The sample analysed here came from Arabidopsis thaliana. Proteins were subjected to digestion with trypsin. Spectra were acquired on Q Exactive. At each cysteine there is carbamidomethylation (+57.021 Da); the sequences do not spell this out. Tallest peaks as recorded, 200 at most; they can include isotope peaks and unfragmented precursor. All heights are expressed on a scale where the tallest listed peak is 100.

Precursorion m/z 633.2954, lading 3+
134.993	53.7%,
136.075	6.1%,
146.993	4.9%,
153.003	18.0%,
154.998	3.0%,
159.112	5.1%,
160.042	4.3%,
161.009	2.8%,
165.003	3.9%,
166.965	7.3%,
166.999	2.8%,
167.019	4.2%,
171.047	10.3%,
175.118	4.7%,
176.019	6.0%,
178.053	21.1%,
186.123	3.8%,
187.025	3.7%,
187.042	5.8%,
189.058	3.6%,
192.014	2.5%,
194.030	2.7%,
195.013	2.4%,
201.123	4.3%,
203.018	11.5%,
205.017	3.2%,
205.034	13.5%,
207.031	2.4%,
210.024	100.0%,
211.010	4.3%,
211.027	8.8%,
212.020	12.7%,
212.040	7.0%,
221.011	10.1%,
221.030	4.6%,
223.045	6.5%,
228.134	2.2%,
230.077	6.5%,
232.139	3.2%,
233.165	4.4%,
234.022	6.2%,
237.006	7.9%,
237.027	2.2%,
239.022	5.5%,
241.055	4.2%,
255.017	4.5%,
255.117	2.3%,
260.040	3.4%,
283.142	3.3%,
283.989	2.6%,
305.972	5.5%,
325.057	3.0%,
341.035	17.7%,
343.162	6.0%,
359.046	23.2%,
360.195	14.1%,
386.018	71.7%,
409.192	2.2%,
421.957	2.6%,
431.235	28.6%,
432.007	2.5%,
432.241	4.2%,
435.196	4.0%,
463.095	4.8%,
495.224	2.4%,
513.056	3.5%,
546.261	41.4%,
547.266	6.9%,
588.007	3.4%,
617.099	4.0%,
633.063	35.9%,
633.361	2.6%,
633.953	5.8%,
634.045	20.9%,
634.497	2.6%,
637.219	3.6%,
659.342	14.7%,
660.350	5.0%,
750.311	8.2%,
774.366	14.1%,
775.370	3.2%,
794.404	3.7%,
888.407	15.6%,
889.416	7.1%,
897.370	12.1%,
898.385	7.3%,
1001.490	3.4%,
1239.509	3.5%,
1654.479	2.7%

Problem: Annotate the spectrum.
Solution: 175.12: y1 +R; 232.14: y2 +G; 360.20: y4 +GA; 431.24: y5 +A; 546.26: y6 +D; 659.34: y7 +L; 774.37: y8 +D; 888.41: y9 +N; 1001.49: y10 +I; 186.12: b2 +GK; 637.22: b5 +MCC; 750.31: b6 +L; 897.37: b7 +F; 1239.51: b10 +IND; 432.24: y5 iso1; 547.27: y6 iso1; 660.35: y7 iso1; 775.37: y8 iso1; 889.42: y9 iso1

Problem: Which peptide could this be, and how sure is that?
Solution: GKMCCLFINDLDAGAGR
Posterior probability: 0.99

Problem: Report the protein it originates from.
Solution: Ribulose bisphosphate carboxylase/oxygenase activase, chloroplastic (RCA, P10896), residues 220 to 236; the same sequence is also encoded elsewhere (other genes: 1).